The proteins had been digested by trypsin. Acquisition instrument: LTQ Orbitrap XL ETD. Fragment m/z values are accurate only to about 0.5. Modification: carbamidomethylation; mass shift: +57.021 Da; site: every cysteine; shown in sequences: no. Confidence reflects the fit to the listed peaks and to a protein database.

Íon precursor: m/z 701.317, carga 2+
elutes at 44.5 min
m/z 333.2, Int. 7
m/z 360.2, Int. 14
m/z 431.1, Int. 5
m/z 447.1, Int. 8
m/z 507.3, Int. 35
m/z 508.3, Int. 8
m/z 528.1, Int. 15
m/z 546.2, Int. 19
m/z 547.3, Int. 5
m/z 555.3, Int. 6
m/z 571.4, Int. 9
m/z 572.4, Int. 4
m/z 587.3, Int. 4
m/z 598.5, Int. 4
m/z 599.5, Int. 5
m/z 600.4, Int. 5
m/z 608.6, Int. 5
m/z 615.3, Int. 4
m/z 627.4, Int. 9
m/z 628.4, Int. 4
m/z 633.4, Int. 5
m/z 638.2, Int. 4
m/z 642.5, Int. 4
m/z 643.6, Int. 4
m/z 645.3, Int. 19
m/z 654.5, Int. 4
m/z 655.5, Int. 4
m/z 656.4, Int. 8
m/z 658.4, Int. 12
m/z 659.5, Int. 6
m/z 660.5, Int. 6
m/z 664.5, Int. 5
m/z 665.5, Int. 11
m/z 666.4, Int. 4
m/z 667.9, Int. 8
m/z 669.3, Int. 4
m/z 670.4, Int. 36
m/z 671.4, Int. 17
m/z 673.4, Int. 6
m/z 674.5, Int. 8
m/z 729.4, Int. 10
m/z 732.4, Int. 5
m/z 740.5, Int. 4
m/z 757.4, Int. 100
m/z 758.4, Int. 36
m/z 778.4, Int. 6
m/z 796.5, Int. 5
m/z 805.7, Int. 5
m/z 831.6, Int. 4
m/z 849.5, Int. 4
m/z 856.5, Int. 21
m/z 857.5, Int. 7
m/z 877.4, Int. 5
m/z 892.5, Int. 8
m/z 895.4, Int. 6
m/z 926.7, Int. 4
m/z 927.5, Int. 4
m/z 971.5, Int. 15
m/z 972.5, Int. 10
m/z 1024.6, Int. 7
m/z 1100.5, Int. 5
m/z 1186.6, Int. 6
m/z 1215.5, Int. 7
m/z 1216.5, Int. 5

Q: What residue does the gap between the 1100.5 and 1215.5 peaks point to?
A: The interval measures 115.0 and matches aspartate (D), residue mass 115.0.

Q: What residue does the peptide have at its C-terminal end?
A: R (arginine).

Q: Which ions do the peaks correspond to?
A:
360.2: y3
507.3: y4
670.4: y5
757.4: y6
856.5: y7
971.5: y8
1100.5: y9
1215.5: y10
546.2: b5
645.3: b6
732.4: b7
895.4: b8
740.5: y6-NH3
528.1: b5-H2O
627.4: b6-H2O
877.4: b8-H2O
1024.6: b9-H2O
508.3: y4 iso1
547.3: b5 iso1
628.4: b6-H2O iso1
671.4: y5 iso1
758.4: y6 iso1
857.5: y7 iso1
972.5: y8 iso1
1216.5: y10 iso1

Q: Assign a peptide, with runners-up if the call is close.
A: VSDEDVSYFANR (confident, 99%)

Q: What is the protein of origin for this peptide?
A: CCR4-NOT transcription complex subunit 1 (TCDM_05609, V5BDS3), residues 1209 to 1220.

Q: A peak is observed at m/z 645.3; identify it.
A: m/z 645.3 corresponds to b6, i.e. the first 6 residues (VSDEDV), charge 1+.